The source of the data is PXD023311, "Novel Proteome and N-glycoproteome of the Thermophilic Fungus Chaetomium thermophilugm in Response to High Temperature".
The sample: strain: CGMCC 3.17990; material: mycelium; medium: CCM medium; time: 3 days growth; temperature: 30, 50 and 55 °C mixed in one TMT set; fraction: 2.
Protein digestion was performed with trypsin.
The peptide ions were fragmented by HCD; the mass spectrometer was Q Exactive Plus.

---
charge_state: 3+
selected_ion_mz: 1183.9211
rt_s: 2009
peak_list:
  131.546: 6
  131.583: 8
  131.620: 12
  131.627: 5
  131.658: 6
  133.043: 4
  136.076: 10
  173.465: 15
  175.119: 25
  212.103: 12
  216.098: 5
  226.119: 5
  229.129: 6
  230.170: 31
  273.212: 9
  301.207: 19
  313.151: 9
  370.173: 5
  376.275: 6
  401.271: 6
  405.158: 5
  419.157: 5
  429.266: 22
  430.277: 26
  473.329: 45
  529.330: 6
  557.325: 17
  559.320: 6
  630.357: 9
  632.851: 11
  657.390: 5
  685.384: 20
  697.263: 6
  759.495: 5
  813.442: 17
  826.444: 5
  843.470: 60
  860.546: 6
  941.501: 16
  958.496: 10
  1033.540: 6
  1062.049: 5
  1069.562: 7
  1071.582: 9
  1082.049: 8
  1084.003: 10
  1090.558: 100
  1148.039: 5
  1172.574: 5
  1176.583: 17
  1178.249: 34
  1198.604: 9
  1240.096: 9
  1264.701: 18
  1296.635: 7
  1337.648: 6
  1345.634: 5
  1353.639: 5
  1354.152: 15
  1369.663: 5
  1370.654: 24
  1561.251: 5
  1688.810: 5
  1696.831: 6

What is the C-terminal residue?
Arginine, symbol R.

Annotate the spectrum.
175.119: y1 +R | 430.277: y4 +ALA | 559.320: y5 +E | 630.357: y6 +A | 843.470: y8 +NV | 958.496: y9 +D | 1071.582: y10 +L | 1033.540: y19++ | 1062.049: y20++ +G | 1090.558: y21++ +G | 1176.583: y23++ +GD | 1561.251: y29++ | 301.207: b1 +[+229.1629]-A | 429.266: b2 +Q | 557.325: b3 +Q | 685.384: b4 +Q | 813.442: b5 +Q | 941.501: b6 +Q | 1069.562: b7 +Q | 1198.604: b8 +E | 1370.654: b10 +GD | 1084.003: b18++ | 1148.039: b19++ +Q | 1240.096: b21++ +AL | 1296.635: b22++ +L | 1354.152: b23++ +D | 229.129: y2-NH3 | 826.444: y8-NH3 | 1082.049: y21-NH3++ | 1345.634: b23-NH3++ | 273.212: a1 | 401.271: a2 | 529.330: a3 | 657.390: a4 | 1178.249: prec-NH3+++ | 212.103: internal GGP | 230.170: tag ion

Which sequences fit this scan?
[+229.1629]-AQQQQQQEGDGGPGNREEQALLDNVAEALAR (99%)

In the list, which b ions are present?
b1, b2, b3, b4, b5, b6, b7, b8, b10, b18, b19, b21, b22 and b23.

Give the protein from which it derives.
Acyltransferase-like protein (CTHT_0068410, G0SH23, Chaetomium thermophilum), residues 281 to 311.

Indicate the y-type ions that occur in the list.
y1, y4, y5, y6, y8, y9, y10, y19, y20, y21, y23 and y29.